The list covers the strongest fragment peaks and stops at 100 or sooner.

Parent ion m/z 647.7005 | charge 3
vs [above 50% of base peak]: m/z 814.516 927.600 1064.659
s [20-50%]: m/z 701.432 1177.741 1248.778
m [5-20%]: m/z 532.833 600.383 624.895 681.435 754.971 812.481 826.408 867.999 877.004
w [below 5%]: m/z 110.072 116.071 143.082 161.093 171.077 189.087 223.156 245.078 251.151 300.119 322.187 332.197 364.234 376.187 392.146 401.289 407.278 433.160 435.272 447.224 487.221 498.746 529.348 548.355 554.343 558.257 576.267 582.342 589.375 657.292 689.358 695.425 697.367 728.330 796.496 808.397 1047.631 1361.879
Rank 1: STEDFLALHILTAQLIR [firm, 99%]
PTMs: none
Calculated monoisotopic mass: 1940.0731 Da
Error: +3.4 ppm
Bond coverage: 13 of 16
From protein: Rhoptry protein ROP5 (TGVEG_308090, V4Z6U4)
Position in protein: 359-375
Ions assigned:
y3 401.29
y4 529.35
y5 600.38
y6 701.43
y7 814.52
y8 927.60
y9 1064.66
y9++ 532.83
y10 1177.74
y10++ 589.38
y11 1248.78
y11++ 624.90
y12++ 681.44
y13++ 754.97
y14++ 812.48
y15++ 877.00
b2 189.09
b4 433.16
y9-NH3 1047.63
y15-H2O++ 868.00
b2-H2O 171.08
b3-H2O 300.12
b9-H2O++ 498.75
a2 161.09
internal-LH-CO 223.16
internal-ED 245.08
internal-LH 251.15
internal-ALH 322.19
internal-FLA 332.20
internal-LHI 364.23
internal-DFL 376.19
internal-EDF 392.15
internal-LALH 435.27
internal-DFLA 447.22
imm(H) 110.07

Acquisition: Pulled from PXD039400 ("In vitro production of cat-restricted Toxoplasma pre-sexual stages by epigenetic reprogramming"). The study covers Homo sapiens and Toxoplasma gondii RH. Experimental condition: strain: RH AP2XII-1 mAID / AP2XI-2 mAID; material: infected human foreskin fibroblast cells; genotype: AP2XII-1 and AP2XI-2 conditional double knockdown (auxin-inducible degron); treatment: indole-3-acetic acid (AP2 depletion); time: 48 h; medium: DMEM with 10% fetal bovine serum. Proteins were proteolysed with trypsin. Note that the instrument was Q Exactive HF.